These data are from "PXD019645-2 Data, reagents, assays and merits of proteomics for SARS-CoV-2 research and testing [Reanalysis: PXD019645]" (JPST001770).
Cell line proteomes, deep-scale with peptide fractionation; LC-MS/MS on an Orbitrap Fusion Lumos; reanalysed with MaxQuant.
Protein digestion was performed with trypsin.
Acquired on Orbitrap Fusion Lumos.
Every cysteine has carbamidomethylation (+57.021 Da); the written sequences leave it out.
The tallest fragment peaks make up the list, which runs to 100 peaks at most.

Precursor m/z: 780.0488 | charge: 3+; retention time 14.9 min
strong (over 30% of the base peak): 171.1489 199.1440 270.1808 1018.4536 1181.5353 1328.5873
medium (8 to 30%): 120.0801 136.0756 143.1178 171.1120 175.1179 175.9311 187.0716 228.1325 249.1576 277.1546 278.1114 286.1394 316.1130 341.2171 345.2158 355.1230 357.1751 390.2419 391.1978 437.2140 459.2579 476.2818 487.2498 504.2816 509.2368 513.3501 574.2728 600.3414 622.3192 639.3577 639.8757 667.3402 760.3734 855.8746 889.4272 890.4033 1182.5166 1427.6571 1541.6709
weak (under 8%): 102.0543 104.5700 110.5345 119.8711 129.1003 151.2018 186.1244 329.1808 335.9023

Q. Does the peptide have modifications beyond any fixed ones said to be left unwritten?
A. Nope.

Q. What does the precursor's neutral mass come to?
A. In daltons, 2337.125, from (m/z − 1.00728) × 3.

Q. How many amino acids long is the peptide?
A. The peptide is 20 residues long.

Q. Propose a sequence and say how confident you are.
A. VVAVDAELNVFYEESVHFDR (99%)

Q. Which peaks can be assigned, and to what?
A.
- 102.0543: imm(E)
- 120.0801: imm(F)
- 136.0756: imm(Y)
- 143.1178: int. VA-CO
- 171.1120: int. VA
- 171.1489: a2
- 175.1179: y1
- 187.0716: int. DA
- 199.1440: b2
- 228.1325: int. LN
- 270.1808: b3
- 286.1394: int. AVD
- 316.1130: int. DAE
- 357.1751: int. ELN
- 437.2140: y3
- 574.2728: y4
- 760.3734: y6
- 1018.4536: y8
- 1328.5873: y10
- 1427.6571: y11